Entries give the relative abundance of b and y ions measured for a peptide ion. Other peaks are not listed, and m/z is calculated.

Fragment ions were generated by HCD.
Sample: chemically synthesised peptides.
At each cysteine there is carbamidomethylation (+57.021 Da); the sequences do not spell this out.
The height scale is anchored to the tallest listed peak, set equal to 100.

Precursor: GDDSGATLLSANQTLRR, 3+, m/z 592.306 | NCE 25
[
(173.06,18) = b2;
(288.08,13) = b3;
(375.11,9) = b4;
(429.75,2) = y7(2+);
(432.14,2) = b5;
(473.26,7) = y8(2+);
(503.17,3) = b6;
(529.81,16) = y9(2+);
(636.87,60) = y11(2+);
(672.39,32) = y12(2+);
(700.90,100) = y13(2+);
(744.42,66) = y14(2+);
(801.93,78) = y15(2+)
]

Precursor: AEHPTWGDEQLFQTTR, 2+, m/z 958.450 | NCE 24
[
(175.12,3) = y1;
(201.09,1) = b2;
(276.17,2) = y2;
(338.15,100) = b3;
(377.21,6) = y3;
(435.20,3) = b4;
(505.27,7) = y4;
(536.25,10) = b5;
(652.34,7) = y5;
(690.83,3) = y11(2+);
(722.33,11) = b6;
(765.43,3) = y6;
(779.35,2) = b7;
(789.88,54) = y13(2+);
(858.41,73) = y14(2+);
(893.48,5) = y7;
(894.37,10) = b8;
(922.93,4) = y15(2+);
(1022.53,14) = y8;
(1023.42,3) = b9;
(1137.55,5) = y9;
(1151.48,5) = b10;
(1194.57,30) = y10;
(1264.56,4) = b11;
(1380.65,14) = y11;
(1411.63,7) = b12;
(1481.70,13) = y12;
(1539.69,4) = b13;
(1578.75,97) = y13
]

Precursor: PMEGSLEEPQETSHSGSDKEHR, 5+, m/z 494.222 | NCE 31
[
(175.12,22) = y1;
(221.11,2) = y3(2+);
(229.10,16) = b2;
(285.16,9) = y4(2+);
(312.18,34) = y2;
(342.67,1) = y5(2+);
(351.50,5) = y9(3+);
(358.14,23) = b3;
(380.51,2) = y10(3+);
(386.19,4) = y6(2+);
(414.19,6) = y11(3+);
(414.70,6) = y7(2+);
(415.16,12) = b4;
(441.22,14) = y3;
(458.22,24) = y8(2+);
(499.89,3) = y13(3+);
(502.20,33) = b5;
(526.75,17) = y9(2+);
(532.24,100) = y14(3+);
(569.32,10) = y4;
(570.26,20) = y10(2+);
(615.28,19) = b6;
(620.79,27) = y11(2+);
(676.29,18) = b19(3+);
(684.34,7) = y5;
(685.31,41) = y12(2+);
(744.32,21) = b7;
(749.34,17) = y13(2+);
(771.37,4) = y6;
(797.86,10) = y14(2+);
(828.40,15) = y7;
(873.37,2) = b8;
(915.43,20) = y8;
(1052.49,2) = y9;
(1139.52,1) = y10
]

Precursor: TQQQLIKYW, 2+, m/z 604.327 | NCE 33
[
(205.10,86) = y1;
(230.11,87) = b2;
(358.17,27) = b3;
(368.16,83) = y2;
(486.23,23) = b4;
(496.26,100) = y3;
(599.31,30) = b5;
(609.34,28) = y4;
(712.40,12) = b6;
(722.42,19) = y5;
(850.48,15) = y6;
(978.54,20) = y7;
(1003.56,19) = b8
]

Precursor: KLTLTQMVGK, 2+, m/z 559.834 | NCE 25
[
(147.11,8) = y1;
(204.13,32) = y2;
(242.19,25) = b2;
(303.20,9) = y3;
(343.23,4) = b3;
(434.24,4) = y4;
(456.32,6) = b4;
(495.79,1) = y9(2+);
(557.37,2) = b5;
(562.30,8) = y5;
(663.35,20) = y6;
(685.42,2) = b6;
(776.43,16) = y7;
(816.46,15) = b7;
(877.48,100) = y8;
(915.53,26) = b8;
(972.55,10) = b9;
(990.57,72) = y9
]

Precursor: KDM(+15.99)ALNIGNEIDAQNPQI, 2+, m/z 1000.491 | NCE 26
[
(244.13,3) = b2;
(260.16,4) = y2;
(357.21,100) = y3;
(462.20,2) = b4;
(471.26,19) = y4;
(575.29,9) = b5;
(599.31,4) = y5;
(689.33,6) = b6;
(765.37,3) = b14(2+);
(785.38,7) = y7;
(802.41,15) = b7;
(822.39,6) = b15(2+);
(898.46,4) = y8;
(934.94,6) = b17(2+);
(973.48,3) = b9;
(1102.52,4) = b10;
(1198.57,3) = y11;
(1215.60,8) = b11;
(1330.63,4) = b12;
(1529.73,3) = b14;
(1643.77,5) = b15
]

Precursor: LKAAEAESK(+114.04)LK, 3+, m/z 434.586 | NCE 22
[
(147.11,10) = y1;
(242.19,17) = b2;
(257.16,6) = b5(2+);
(260.20,25) = y2;
(292.67,19) = b6(2+);
(295.19,20) = y4(2+);
(357.20,22) = b7(2+);
(359.71,3) = y5(2+);
(384.26,4) = b4;
(395.23,9) = y6(2+);
(459.75,3) = y7(2+);
(502.33,24) = y3;
(513.30,22) = b5;
(521.78,16) = b9(2+);
(530.79,16) = y9(2+);
(578.32,6) = b10(2+);
(584.34,35) = b6;
(589.37,100) = y4;
(594.83,36) = y10(2+);
(713.38,14) = b7;
(718.41,26) = y5;
(789.45,11) = y6;
(918.49,5) = y7
]

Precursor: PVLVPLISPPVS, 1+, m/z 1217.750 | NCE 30
[
(197.13,26) = b2;
(310.21,100) = b3;
(409.28,76) = b4;
(486.26,40) = y5;
(506.33,12) = b5;
(599.34,10) = y6;
(619.42,38) = b6;
(732.50,35) = b7;
(809.48,18) = y8
]

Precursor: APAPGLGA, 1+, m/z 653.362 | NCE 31
[
(169.10,9) = b2;
(240.13,2) = b3;
(260.16,6) = y3;
(317.18,6) = y4;
(394.21,4) = b5;
(414.23,100) = y5;
(485.27,11) = y6;
(507.29,8) = b6;
(564.31,4) = b7;
(582.32,7) = y7
]

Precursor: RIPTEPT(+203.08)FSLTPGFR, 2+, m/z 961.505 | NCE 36
[
(175.12,55) = y1;
(270.19,53) = b2;
(468.29,5) = b4;
(476.26,52) = y4;
(597.34,89) = b5;
(1325.67,100) = y10;
(1454.72,7) = y11;
(1652.82,58) = y13;
(1765.90,9) = y14
]

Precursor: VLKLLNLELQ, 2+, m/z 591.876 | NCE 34
[
(147.08,100) = y1;
(213.16,10) = b2;
(260.16,53) = y2;
(341.25,3) = b3;
(389.20,2) = y3;
(397.78,1) = b7(2+);
(454.34,15) = b4;
(462.30,1) = b8(2+);
(502.29,2) = y4;
(567.42,10) = b5;
(681.47,9) = b6;
(794.55,9) = b7;
(923.59,13) = b8;
(1036.68,4) = b9;
(1083.68,2) = y9
]

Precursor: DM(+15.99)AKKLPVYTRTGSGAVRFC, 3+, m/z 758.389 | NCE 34
[
(179.05,43) = y1;
(263.07,38) = b2;
(326.12,9) = y2;
(334.11,12) = b3;
(482.22,2) = y3;
(555.78,3) = y10(2+);
(581.29,5) = y4;
(590.30,7) = b5;
(606.30,3) = y11(2+);
(687.83,3) = y12(2+);
(703.38,3) = b6;
(709.35,3) = y6;
(785.89,100) = y14(2+);
(842.44,53) = y15(2+);
(853.40,9) = y8;
(906.48,41) = y16(2+);
(954.45,10) = y9;
(970.53,9) = y17(2+);
(1006.05,7) = y18(2+)
]

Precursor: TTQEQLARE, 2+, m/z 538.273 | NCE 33
[
(203.10,23) = b2;
(304.16,17) = y2;
(331.16,3) = b3;
(375.20,38) = y3;
(437.22,6) = y7(2+);
(460.20,5) = b4;
(488.28,38) = y4;
(616.34,50) = y5;
(745.38,89) = y6;
(873.44,100) = y7;
(974.49,7) = y8
]

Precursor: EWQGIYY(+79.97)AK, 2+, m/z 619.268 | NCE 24
[
(147.11,8) = y1;
(218.15,7) = y2;
(316.13,13) = b2;
(444.19,5) = b3;
(461.18,22) = y3;
(461.71,19) = y7(2+);
(501.21,4) = b4;
(554.75,4) = y8(2+);
(614.29,4) = b5;
(624.24,91) = y4;
(737.33,13) = y5;
(794.35,100) = y6;
(922.41,8) = y7
]